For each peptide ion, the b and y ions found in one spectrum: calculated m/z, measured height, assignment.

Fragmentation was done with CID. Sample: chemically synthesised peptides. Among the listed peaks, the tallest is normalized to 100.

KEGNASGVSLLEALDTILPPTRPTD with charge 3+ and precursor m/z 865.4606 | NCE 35
258.145 1 b2
294.143 1 b6^2+
295.151 1 y5^2+
315.166 1 b3
322.654 1 b7^2+
332.145 2 y3
343.677 1 y6^2+
372.188 1 b8^2+
392.203 7 y7^2+
429.209 1 b4
448.745 1 y8^2+
472.246 1 b10^2+
488.246 4 y4
500.246 1 b5
505.287 1 y9^2+
528.788 1 b11^2+
555.811 1 y10^2+
587.278 1 b6
589.294 1 y5
593.309 1 b12^2+
613.325 1 y11^2+
628.828 1 b13^2+
644.300 1 b7
685.370 1 b14^2+
686.347 2 y6
742.883 2 b15^2+
743.368 3 b8
769.907 1 y14^2+
783.400 100 y7
793.407 5 b16^2+
826.449 1 y15^2+
830.400 1 b9
849.949 18 b17^2+
882.991 1 y16^2+
896.484 19 y8
906.491 69 b18^2+
926.507 1 y17^2+
943.484 1 b10
955.017 1 b19^2+
1009.568 1 y9
1048.068 1 y20^2+
1054.068 9 b21^2+
1056.568 2 b11
1083.586 1 y21^2+
1110.615 1 y10
1132.118 17 b22^2+
1140.608 1 y22^2+
1180.645 1 b23^2+
1185.611 1 b12
1225.642 1 y11
1231.168 1 b24^2+
1233.640 1 y24^2+
1256.648 1 b13
1338.726 1 y12
1369.732 1 b14
1409.763 1 y13
1484.759 1 b15
1585.807 1 b16
1651.890 1 y15
1698.891 1 b17
1811.975 1 b18

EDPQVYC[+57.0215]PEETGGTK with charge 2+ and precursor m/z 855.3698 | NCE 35
245.077 1 b2
248.160 1 y2
305.182 1 y3
342.130 1 b3
361.172 1 y7^2+
362.203 1 y4
409.698 1 y8^2+
463.251 2 y5
470.188 2 b4
489.713 1 y9^2+
569.257 16 b5
571.245 1 y10^2+
592.294 1 y6
620.779 1 y11^2+
721.336 1 y7
732.320 18 b6
733.335 100 y13^2+
818.389 28 y8
892.351 11 b7
978.420 45 y9
989.403 1 b8
1118.446 1 b9
1141.483 62 y10
1240.551 11 y11
1247.489 1 b10
1348.536 1 b11
1368.610 1 y12
1405.558 1 b12
1462.579 1 b13
1465.663 1 y13
1563.627 1 b14

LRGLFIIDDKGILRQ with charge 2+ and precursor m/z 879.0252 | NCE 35
270.192 2 b2
303.178 1 y2
327.214 1 b3
407.271 1 b7^2+
415.248 1 y7^2+
416.262 2 y3
440.298 2 b4
522.298 1 b9^2+
529.304 2 y9^2+
529.346 2 y4
586.345 10 b10^2+
586.367 10 y5
587.366 14 b5
614.856 2 b11^2+
659.380 2 y11^2+
671.398 2 b12^2+
700.450 3 b6
714.462 100 y6
744.433 2 y13^2+
805.991 10 b14^2+
813.535 14 b7
822.483 4 y14^2+
829.489 49 y7
928.561 44 b8
944.516 2 y8
1043.588 49 b9
1057.600 2 y9
1170.684 1 y10
1171.683 6 b10
1228.705 1 b11
1317.753 1 y11
1341.789 1 b12
1430.837 1 y12
1454.873 1 b13
1487.858 1 y13
1610.974 1 b14

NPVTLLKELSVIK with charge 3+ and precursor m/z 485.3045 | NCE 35
147.113 2 y1
180.136 1 y3^2+
212.103 11 b2
223.652 7 y4^2+
260.197 9 y2
280.194 6 y5^2+
311.171 9 b3
344.716 5 y6^2+
359.265 12 y3
383.745 6 b7^2+
408.763 25 y7^2+
412.219 3 b4
446.297 58 y4
465.305 81 y8^2+
504.808 1 b9^2+
521.847 26 y9^2+
525.303 3 b5
548.324 1 b10^2+
559.381 20 y5
572.371 47 y10^2+
621.905 78 y11^2+
638.387 7 b6
654.400 1 b12^2+
670.432 100 y12^2+
688.424 38 y6
766.482 1 b7
816.519 2 y7
895.525 2 b8
929.603 1 y8
1008.609 1 b9
1095.641 1 b10
1194.709 1 b11

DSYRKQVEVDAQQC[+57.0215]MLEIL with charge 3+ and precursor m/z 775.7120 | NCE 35
245.186 2 y2
366.130 1 b3
374.229 1 y3
389.696 1 b6^2+
439.230 1 b7^2+
487.313 1 y4
503.751 1 b8^2+
522.231 2 b4
553.285 5 b9^2+
610.799 4 b10^2+
618.353 3 y5
646.318 5 b11^2+
650.326 2 b5
710.347 24 b12^2+
778.384 1 y6
778.384 1 b6
854.391 6 b14^2+
877.453 2 b7
902.453 1 y15^2+
906.442 3 y7
919.912 18 b15^2+
976.454 16 b16^2+
980.503 1 y16^2+
1006.495 4 b8
1034.501 4 y8
1040.975 100 b17^2+
1062.035 1 y17^2+
1097.517 23 b18^2+
1105.538 1 y9
1105.551 1 y18^2+
1105.564 1 b9
1220.565 1 y10
1220.591 1 b10
1291.628 2 b11
1319.633 1 y11
1419.686 1 b12
1448.676 1 y12
1547.744 1 y13
1547.745 1 b13
1951.900 1 b16

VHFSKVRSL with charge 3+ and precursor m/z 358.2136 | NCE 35
110.071 3 imm(H)
132.102 1 y1
219.134 2 y2
236.121 1 b4^2+
237.135 36 b2
300.169 2 b5^2+
301.703 4 y5^2+
345.219 6 y6^2+
349.703 3 b6^2+
375.235 9 y3
384.203 4 b3
418.753 100 y7^2+
427.753 1 b7^2+
471.235 8 b4
471.269 8 b8^2+
474.303 17 y4
487.283 71 y8^2+
599.330 2 b5
602.398 3 y5
689.430 3 y6
698.398 1 b6
836.499 1 y7

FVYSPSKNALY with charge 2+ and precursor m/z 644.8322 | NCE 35
182.081 2 y1
247.144 8 b2
295.165 8 y2
348.190 1 y6^2+
366.202 1 y3
396.716 4 y7^2+
405.213 1 b7^2+
410.207 6 b3
440.232 1 y8^2+
462.235 3 b8^2+
480.245 1 y4
497.753 66 b9^2+
521.764 9 y9^2+
554.295 100 b10^2+
571.298 1 y10^2+
594.292 1 b5
608.340 1 y5
681.324 2 b6
695.372 1 y6
792.425 25 y7
809.419 4 b7
879.457 12 y8
923.462 3 b8
994.499 50 b9
1042.520 20 y9
1107.583 50 b10
1141.589 1 y10

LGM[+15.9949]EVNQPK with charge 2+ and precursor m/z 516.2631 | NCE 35
147.113 1 y1
171.113 2 b2
244.166 32 y2
293.171 1 y5^2+
318.148 6 b3
357.693 1 y6^2+
372.224 8 y3
431.210 100 y7^2+
447.191 11 b4
459.721 27 y8^2+
486.267 47 y4
546.259 13 b5
585.336 33 y5
660.302 6 b6
714.378 50 y6
788.361 22 b7
861.413 8 y7
885.413 1 b8
918.435 17 y8

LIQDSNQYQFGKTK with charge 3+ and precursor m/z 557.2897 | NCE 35
227.175 6 b2
248.160 1 y2
290.676 1 y5^2+
354.706 1 y6^2+
355.234 2 b3
376.255 1 y3
433.277 1 y4
436.237 1 y7^2+
470.261 1 b4
500.267 1 y8^2+
557.288 1 y9^2+
557.293 1 b5
580.345 1 y5
600.804 3 y10^2+
658.318 7 y11^2+
671.336 1 b6
708.404 1 y6
722.347 100 y12^2+
762.378 1 b13^2+
778.889 5 y13^2+
799.394 1 b7
871.467 1 y7
999.526 1 y8
1090.516 1 b9
1200.601 1 y10
1294.606 1 b11
1315.628 1 y11

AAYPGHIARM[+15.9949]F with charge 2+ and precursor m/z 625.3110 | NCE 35
299.143 1 b6^2+
306.145 2 b3
313.122 1 y2
327.176 1 y5^2+
391.203 1 b8^2+
395.705 10 y6^2+
403.198 1 b4
424.216 2 y7^2+
460.219 3 b5
469.223 6 y3
469.254 6 b9^2+
472.742 100 y8^2+
540.260 14 y4
542.771 9 b10^2+
554.274 44 y9^2+
589.792 5 y10^2+
597.278 5 b6
653.344 9 y5
710.362 7 b7
781.399 3 b8
790.403 5 y6
847.424 5 y7
937.500 3 b9
944.477 29 y8
1084.536 1 b10
1107.540 1 y9

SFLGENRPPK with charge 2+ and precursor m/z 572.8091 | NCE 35
235.108 34 b2
244.166 4 y2
306.185 2 y5^2+
341.218 23 y3
348.192 7 b3
399.217 12 y7^2+
402.704 1 b7^2+
405.213 3 b4
451.230 2 b8^2+
455.759 98 y8^2+
497.319 11 y4
499.756 3 b9^2+
529.293 12 y9^2+
534.256 4 b5
611.362 37 y5
648.299 1 b6
740.405 16 y6
797.426 100 y7
804.400 29 b7
901.453 3 b8
910.510 42 y8
998.505 1 b9

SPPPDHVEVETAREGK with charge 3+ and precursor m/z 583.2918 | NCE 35
185.092 3 b2
204.134 1 y2
245.143 1 y4^2+
280.661 1 y5^2+
282.145 1 b3
316.145 1 b6^2+
331.185 1 y6^2+
333.177 1 y3
379.198 1 b4
395.706 1 y7^2+
430.201 1 b8^2+
445.241 2 y8^2+
489.278 1 y4
494.225 1 b5
544.256 1 b10^2+
559.296 1 y10^2+
560.315 2 y5
594.780 1 b11^2+
627.826 3 y11^2+
630.299 1 b12^2+
631.283 1 b6
661.363 2 y6
685.339 1 y12^2+
708.349 1 b13^2+
730.352 1 b7
733.865 15 y13^2+
772.871 7 b14^2+
782.392 100 y14^2+
790.405 1 y7
801.381 1 b15^2+
830.918 1 y15^2+
859.394 1 b8
889.474 1 y8
958.463 1 b9
1018.516 1 y9
1087.505 1 b10
1188.553 1 b11
1254.644 1 y11
1466.723 1 y13